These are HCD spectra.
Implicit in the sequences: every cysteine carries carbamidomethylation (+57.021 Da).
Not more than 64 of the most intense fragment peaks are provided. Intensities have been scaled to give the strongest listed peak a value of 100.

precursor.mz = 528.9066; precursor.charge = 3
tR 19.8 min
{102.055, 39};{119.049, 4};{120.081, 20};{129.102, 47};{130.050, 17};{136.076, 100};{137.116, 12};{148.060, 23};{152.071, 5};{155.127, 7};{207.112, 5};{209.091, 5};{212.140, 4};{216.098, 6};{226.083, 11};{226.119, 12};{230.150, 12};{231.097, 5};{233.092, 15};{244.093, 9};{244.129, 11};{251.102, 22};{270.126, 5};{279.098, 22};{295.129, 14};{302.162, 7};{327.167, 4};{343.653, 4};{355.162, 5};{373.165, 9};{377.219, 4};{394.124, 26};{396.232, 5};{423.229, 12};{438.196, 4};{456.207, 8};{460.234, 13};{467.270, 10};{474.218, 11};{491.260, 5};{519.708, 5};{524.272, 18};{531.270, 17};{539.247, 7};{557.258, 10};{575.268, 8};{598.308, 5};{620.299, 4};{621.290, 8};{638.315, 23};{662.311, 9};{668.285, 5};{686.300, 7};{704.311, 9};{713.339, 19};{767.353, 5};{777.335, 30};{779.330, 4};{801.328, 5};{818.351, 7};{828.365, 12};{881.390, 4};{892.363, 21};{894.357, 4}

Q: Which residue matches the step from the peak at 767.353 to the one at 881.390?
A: The two peaks differ by 114.037; this matches asparagine (N), residue mass 114.043.

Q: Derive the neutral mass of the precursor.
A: 1583.698 Da, found by subtracting 1.00728 from the m/z and multiplying the difference by 3.

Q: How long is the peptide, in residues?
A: Residues: 13.

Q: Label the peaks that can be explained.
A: 148.060: y1, 295.129: y2, 423.229: y3, 524.272: y4, 638.315: y5, 767.353: y6, 881.390: y7, 244.129: b2, 474.218: b4, 575.268: b5, 704.311: b6, 818.351: b7, 130.050: y1-H2O, 620.299: y5-H2O, 621.290: y5-NH3, 226.119: b2-H2O, 355.162: b3-H2O, 456.207: b4-H2O, 557.258: b5-H2O, 686.300: b6-H2O, 343.653: b6-H2O^2+, 801.328: b7-NH3, 377.219: TKF internal, 491.260: NTKF internal, 102.055: imm. E, 120.081: imm. F

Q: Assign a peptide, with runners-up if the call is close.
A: DKETTENENTKFE (0.99)

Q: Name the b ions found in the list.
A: b2, b4, b5, b6 and b7.